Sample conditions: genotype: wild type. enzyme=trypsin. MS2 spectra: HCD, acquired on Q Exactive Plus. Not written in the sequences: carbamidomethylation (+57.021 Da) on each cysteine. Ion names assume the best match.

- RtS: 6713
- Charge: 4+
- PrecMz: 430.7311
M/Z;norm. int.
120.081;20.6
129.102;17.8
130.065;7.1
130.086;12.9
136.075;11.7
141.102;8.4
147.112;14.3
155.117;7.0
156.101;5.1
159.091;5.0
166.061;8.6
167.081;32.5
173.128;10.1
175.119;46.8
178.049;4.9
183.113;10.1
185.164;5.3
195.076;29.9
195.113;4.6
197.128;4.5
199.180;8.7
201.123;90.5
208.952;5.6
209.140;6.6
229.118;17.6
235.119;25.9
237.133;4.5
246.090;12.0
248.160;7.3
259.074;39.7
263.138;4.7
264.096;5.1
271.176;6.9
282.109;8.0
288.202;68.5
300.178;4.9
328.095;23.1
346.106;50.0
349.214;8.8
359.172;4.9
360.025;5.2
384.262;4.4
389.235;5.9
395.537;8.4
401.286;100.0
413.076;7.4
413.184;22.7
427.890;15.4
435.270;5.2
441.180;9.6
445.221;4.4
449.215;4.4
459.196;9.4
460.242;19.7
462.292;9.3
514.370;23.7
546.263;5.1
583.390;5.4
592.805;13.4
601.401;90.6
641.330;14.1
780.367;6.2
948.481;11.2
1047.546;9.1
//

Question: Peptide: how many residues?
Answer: Its length is 15 residues.

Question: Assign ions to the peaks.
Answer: imm(F) (120.08); y_1-H2O (129.10); y_1-NH3 (130.09); y_1 (147.11); a_2 (201.12); b_2 (229.12); y_2 (248.16); y_5++ (300.18); y_10+++ (395.54); y_11+++ (427.89); int. PHVN[+0.9840] (449.22); y_12+++ (460.24); y_4 (462.29); int. PPHVN[+0.9840] (546.26); y_10++ (592.81); y_11++ (641.33); y_8 (948.48); y_9 (1047.55)

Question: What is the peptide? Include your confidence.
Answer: DLIPPHVN[+0.9840]FSHLTTK
P(correct): 0.95

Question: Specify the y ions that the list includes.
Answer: y1, y2, y4, y5, y8, y9, y10, y11 and y12.

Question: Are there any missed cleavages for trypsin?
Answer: No site was missed.

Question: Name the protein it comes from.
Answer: Sodium-dependent neutral amino acid transporter SLC6A17 (Slc6a17, Q8BJI1), residues 386 to 400.